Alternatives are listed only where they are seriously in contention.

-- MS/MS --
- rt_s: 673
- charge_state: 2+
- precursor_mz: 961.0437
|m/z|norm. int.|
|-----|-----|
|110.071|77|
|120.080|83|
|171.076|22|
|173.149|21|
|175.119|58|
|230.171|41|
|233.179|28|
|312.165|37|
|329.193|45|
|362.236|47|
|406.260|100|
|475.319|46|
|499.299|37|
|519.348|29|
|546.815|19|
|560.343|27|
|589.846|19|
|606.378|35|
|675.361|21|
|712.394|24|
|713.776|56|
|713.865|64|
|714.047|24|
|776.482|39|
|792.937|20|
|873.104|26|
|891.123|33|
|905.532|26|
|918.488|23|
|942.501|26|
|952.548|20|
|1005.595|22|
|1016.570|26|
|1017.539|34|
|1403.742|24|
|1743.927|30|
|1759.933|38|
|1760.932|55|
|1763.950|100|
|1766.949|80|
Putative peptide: [TMTpro]-TLSGLEVSMVTAVPGR
Match confidence: 99%
PTMs: a TMTpro tag on the N-terminus; Precursor mass error: +2.8 ppm; Share of listed intensity explained: 27%; Backbone bonds with an ion: 8 of 15; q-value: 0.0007; Source protein: Glutathione reductase, mitochondrial (GSR, P00390)
Interpreted peaks: 175.119 [y1], 312.165 [y3-NH3], 329.193 [y3], 406.260 [b1], 499.299 [y5], 519.348 [b2], 606.378 [b3], 776.482 [b5], 905.532 [b6], 1016.570 [y10]

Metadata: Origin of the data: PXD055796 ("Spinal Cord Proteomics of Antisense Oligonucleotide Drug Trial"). Organism: Homo sapiens. The proteins were cleaved with trypsin. Setup: Orbitrap Astral, HCD.